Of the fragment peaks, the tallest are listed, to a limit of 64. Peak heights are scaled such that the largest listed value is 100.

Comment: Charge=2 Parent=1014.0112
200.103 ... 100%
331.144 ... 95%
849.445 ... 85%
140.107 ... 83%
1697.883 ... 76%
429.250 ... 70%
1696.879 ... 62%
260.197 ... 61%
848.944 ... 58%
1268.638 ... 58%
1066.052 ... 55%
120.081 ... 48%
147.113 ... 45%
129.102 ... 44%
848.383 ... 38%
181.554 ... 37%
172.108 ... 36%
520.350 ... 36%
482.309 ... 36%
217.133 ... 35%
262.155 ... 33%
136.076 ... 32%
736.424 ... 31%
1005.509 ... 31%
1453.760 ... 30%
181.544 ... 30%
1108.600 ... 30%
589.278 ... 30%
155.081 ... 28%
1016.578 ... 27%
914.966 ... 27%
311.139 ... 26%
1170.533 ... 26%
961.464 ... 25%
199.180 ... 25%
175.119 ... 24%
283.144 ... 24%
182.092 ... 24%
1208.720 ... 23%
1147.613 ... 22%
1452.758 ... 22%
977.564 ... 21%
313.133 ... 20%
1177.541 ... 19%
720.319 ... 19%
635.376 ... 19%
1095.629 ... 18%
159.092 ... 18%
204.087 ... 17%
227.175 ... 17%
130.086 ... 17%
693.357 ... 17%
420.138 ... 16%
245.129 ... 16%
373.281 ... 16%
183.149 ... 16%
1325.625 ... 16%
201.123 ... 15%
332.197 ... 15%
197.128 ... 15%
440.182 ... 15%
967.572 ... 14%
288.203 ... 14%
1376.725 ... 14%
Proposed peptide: QAMPFK(prop)C(cam)MQLTDFILK [0.90]
Elemental formula: C92H147N21O24S3
Calculated mass: 2026.0090 Da
Precursor error: -0.6 ppm
Intensity explained: 57%
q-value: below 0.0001
Species: Homo sapiens
Precursor neutral mass: 2026.008 Da
Fragment assignments: b2+ (200.103), b3+ (331.144), y13++ iso1 (849.445), y13+ iso1 (1697.883), internal PFK(prop) (429.250), y13+ (1696.879), y2+ (260.197), y13++ (848.944), y10+ (1268.638), immonium F (120.081), y1+ (147.113), y1-H2O+ (129.102), internal PFK(prop)C(cam)MQ (848.383), a2+ (172.108), y4+ (520.350), y6+ (736.424), y11+ iso1 (1453.760), y9+ (1108.600), internal PFK(prop)C(cam) (589.278), b2-H2O+ (182.092), y11+ (1452.758), y8+ (977.564), b3-H2O+ (313.133), internal PFK(prop)C(cam)M (720.319), y5+ (635.376), y1-NH3+ (130.086), internal C(cam)MQ (420.138), y3+ (373.281)

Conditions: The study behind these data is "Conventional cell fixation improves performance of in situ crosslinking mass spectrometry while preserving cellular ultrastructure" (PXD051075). Organisms in this study: Escherichia coli and Homo sapiens. Sample details: strain: A549; material: cells; treatment: no fixation; dose: 1 mM labeling reagent; time: 30 min labeling; medium: Ham's F-12K with 10% FBS. Digestion of the proteins employed trypsin. Acquisition details: instrument Orbitrap Eclipse, fragmentation HCD.